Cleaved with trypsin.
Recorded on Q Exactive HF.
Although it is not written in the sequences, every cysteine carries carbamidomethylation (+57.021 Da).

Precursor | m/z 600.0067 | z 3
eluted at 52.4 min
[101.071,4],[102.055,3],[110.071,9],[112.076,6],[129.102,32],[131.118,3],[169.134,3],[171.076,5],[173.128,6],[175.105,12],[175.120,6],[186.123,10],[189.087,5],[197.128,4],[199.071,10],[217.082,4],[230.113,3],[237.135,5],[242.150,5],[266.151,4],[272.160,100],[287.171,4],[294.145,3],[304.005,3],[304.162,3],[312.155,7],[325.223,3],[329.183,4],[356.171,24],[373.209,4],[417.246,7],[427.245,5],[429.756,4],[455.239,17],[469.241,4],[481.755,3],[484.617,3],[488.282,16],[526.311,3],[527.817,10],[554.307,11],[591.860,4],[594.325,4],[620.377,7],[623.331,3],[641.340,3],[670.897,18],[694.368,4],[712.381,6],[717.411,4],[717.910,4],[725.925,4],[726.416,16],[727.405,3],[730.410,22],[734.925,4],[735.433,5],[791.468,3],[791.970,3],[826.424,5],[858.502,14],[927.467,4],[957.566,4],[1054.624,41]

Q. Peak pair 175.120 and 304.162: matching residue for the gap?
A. The spacing of 129.042 matches glutamate (E), whose residue mass is 129.043.

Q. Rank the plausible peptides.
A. ESLQTGKPVKEIALER
Match probability: 99%

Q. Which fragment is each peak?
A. 1054.624 -> y9; 730.410 -> y6; 670.897 -> y12 2+; 488.282 -> y4; 726.416 -> y13-NH3 2+; 858.502 -> y7; 199.071 -> b2-H2O; 527.817 -> y9 2+; 417.246 -> y3; 620.377 -> y11 2+; 312.155 -> b3-H2O; 175.120 -> y1; 189.087 -> a2; 725.925 -> y13-H2O 2+; 217.082 -> b2; 429.756 -> y7 2+; 329.183 -> internal SLQ; 101.071 -> imm(Q); 591.860 -> y10 2+; 734.925 -> y13 2+; 957.566 -> y8; 287.171 -> internal TGK; 594.325 -> precursor-NH3 3+; 791.970 -> y14 2+ iso1; 325.223 -> internal KPV; 102.055 -> a1; 791.468 -> y14 2+; 304.162 -> y2

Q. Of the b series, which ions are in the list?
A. b2.

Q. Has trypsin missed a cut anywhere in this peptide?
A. Number missed: 1, directly after K10.